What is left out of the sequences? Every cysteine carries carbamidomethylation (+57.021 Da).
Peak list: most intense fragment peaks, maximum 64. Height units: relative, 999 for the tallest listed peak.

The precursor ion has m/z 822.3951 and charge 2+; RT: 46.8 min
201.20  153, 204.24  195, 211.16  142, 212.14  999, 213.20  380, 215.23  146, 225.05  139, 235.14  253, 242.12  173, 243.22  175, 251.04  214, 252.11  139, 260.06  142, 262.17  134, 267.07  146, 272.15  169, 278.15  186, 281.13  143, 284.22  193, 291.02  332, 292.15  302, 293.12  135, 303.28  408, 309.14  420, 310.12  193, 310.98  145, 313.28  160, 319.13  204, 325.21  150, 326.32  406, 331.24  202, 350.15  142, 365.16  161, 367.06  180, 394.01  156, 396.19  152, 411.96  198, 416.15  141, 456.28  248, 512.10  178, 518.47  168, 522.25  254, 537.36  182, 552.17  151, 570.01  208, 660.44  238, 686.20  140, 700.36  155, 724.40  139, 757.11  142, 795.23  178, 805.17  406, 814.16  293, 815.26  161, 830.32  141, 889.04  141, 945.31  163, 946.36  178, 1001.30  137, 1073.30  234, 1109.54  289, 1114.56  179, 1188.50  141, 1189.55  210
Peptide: NPNPLYDFLNHDGK - firm
Modified residues: none | Elemental formula: C74H106N20O23 | Intensity explained: 22% | Bond coverage: 7 of 13 | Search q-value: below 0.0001 | Species: Bacillus subtilis
Peak labels:
- 204.24: y2
- 212.14: b2
- 309.14: b3-NH3
- 319.13: y3
- 326.32: b3
- 456.28: y4
- 830.32: y7
- 945.31: y8
- 1188.50: b10

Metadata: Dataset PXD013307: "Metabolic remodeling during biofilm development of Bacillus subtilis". The biological source of the sample is Bacillus subtilis subsp. subtilis NCIB 3610 = ATCC 6051 = DSM 10. Recorded for this sample: strain: NCIB 3610; material: pellicle biofilm cells; time: 32 h. Cleaved with trypsin. How were the ions fragmented? By HCD. MS2 resolution: low (0.5 m/z tolerance).